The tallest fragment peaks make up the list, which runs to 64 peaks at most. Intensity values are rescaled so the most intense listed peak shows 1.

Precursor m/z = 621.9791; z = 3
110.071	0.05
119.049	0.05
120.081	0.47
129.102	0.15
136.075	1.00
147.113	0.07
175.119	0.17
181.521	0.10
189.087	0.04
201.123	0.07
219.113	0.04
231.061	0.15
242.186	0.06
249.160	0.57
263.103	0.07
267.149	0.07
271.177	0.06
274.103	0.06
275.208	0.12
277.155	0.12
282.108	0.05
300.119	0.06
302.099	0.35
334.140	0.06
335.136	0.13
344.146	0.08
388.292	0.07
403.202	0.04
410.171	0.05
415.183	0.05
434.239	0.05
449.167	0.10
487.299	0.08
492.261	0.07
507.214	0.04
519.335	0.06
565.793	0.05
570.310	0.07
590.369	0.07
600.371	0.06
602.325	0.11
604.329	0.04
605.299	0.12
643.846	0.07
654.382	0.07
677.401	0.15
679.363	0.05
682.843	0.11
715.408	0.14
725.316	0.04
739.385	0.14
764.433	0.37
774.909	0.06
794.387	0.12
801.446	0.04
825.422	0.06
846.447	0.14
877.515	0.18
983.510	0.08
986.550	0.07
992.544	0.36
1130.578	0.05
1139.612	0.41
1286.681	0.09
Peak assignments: y1 147.11 | y2 275.21 | y3 388.29 | y4 519.34 | y5 590.37 | y6 677.40 | y7 764.43 | y8 877.52 | y9 992.54 | y10 1139.61 | y10 2+ 570.31 | y11 1286.68 | y11 2+ 643.85 | y12 2+ 679.36 | y14 2+ 794.39 | b2 277.16 | b6 725.32 | y1-H2O 129.10 | a2 249.16 | LS internal 201.12 | AF internal 219.11 | DD internal 231.06 | LK internal 242.19 | FD internal 263.10 | DDA internal 302.10 | DAF internal 334.14 | LDD internal 344.15 | SAML internal 403.20 | FFD internal 410.17 | LDDA internal 415.18 | DDAF internal 449.17 | imm(F) 120.08 | imm(Y) 136.08
Interpretation: YLDDAFFDLSSAMLKK
Match confidence: 0.99
Error: +1.6 ppm
Matched intensity: 70%
Bonds covered: 13 of 15
Precursor neutral mass: 1862.915 Da
Order not fixed by the main ion series: Y1-L2

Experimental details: The sample comes from Toxoplasma gondii ME49. Sample conditions: strain: ME49; extract: in-gel tryptic digest. The proteins underwent trypsin digestion. MS used: Orbitrap Eclipse.